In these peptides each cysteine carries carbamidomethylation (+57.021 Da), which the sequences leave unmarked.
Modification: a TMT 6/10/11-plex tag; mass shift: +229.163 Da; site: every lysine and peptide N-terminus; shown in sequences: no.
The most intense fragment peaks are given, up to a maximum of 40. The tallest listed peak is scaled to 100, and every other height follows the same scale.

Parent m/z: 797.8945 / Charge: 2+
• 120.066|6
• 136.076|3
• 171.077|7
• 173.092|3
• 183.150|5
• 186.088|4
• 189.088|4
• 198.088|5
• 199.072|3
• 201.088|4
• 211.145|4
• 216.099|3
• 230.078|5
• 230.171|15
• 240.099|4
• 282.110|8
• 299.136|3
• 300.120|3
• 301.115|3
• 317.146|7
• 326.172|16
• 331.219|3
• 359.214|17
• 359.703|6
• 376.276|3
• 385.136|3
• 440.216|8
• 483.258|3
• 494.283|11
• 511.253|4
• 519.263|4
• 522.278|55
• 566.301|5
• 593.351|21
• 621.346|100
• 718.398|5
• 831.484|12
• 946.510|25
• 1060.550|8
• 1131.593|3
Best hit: EYVPLDNAEQST
Match confidence: very strong
Also possible: n/a
PTMs: only the fixed ones; Elemental formula: C66[13C]4H108N15[15N]O26; Theoretical neutral mass: 1593.7725 Da; Cleavages seen: 9 of 11; Organism: Saccharomyces cerevisiae
Peak identities:
120.07  y1
136.08  imm Y
173.09  int. AE-CO
183.15  int. PL-CO
186.09  int. NA
189.09  y2-H2O
198.09  int. QS-H2O
201.09  int. AE
211.15  int. PL
216.10  int. QS
230.08  int. DN
230.17  whole tag
301.12  int. DNA
317.15  y3-H2O
326.17  int. PLD
331.22  a1
359.21  b1
440.22  int. PLDN
494.28  a2
511.25  int. PLDNA
522.28  b2
593.35  a3
621.35  b3
718.40  b4
831.48  b5
946.51  b6
1060.55  b7
1131.59  b8

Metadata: The sample material stems from Saccharomyces cerevisiae. Digestion was done with trypsin. MS used: Q Exactive.